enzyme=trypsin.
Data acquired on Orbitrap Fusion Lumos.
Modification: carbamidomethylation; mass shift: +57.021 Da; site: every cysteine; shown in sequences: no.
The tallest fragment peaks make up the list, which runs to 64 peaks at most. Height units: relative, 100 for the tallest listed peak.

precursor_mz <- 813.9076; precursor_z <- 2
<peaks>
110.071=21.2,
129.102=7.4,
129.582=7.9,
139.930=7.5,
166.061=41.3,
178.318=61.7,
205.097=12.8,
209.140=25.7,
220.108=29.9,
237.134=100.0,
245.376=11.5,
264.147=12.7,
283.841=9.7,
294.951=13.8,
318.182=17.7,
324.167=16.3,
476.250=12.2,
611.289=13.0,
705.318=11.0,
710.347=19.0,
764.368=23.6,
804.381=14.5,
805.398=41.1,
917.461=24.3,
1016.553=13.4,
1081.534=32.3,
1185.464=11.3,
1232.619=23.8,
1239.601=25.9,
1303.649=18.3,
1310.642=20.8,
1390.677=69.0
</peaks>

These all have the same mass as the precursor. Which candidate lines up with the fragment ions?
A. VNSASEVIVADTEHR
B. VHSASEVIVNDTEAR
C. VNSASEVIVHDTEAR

Answer B: VHSASEVIVNDTEAR. b and y ions matched: 1 for A, 13 for B and 2 for C.

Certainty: 99%
What each peak is: {"110.071": "H immonium", "209.140": "a2", "237.134": "b2", "324.167": "b3", "476.250": "y4", "611.289": "b6", "705.318": "y6", "710.347": "b7", "764.368": "y14(2+)", "804.381": "y7", "805.398": "precursor-17(2+)", "917.461": "y8", "1016.553": "y9", "1232.619": "y11", "1303.649": "y12", "1390.677": "y13"}
Likely co-fragmented peptide: FGLASASTTTEETGKK, 2+, precursor 814.41. Ions: b2 205.097, b3 318.182, y10 1081.534, y12 1239.601, y13 1310.642